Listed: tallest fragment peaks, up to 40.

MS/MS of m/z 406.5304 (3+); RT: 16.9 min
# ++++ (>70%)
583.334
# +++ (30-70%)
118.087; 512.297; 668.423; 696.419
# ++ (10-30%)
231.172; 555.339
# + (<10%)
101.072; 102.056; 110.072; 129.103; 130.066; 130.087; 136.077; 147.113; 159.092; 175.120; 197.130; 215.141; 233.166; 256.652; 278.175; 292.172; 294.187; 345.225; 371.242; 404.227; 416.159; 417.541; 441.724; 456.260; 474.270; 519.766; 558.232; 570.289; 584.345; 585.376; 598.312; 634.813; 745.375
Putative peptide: YDHAAWEAVR 90%
Modified residues: none; Chemical formula: C55H76N16O16; Calculated monoisotopic mass: 1216.5625 Da; Protein match: Phosphohydrolase (C3Y92_14415, A0A4P6HQD4); Measured neutral mass: 1216.569 Da
Explained peaks:
imm H: 110.072
y3: 345.225
y4: 474.270
imm W: 159.092
y1: 175.120
b5: 558.232
imm E: 102.056
imm Y: 136.077
y4-H2O: 456.260
b3: 416.159

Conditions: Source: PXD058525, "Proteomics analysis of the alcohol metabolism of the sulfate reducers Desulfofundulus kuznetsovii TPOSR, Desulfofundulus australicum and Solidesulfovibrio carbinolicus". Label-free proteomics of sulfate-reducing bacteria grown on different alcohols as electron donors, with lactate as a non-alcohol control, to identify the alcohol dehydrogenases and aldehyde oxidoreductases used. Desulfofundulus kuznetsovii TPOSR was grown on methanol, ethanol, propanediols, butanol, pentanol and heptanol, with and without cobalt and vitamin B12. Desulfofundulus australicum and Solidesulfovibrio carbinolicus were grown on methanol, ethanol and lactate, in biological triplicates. Conditions of this sample: material: cells; genotype: wild type; treatment: electron donor: ethanol; dose: 20 mM; medium: sulfate basal medium with cobalt and vitamin B12; time: mid-exponential phase. Protease for the digest: trypsin. Spectra were acquired by HCD fragmentation; the instrument was Orbitrap Exploris 480.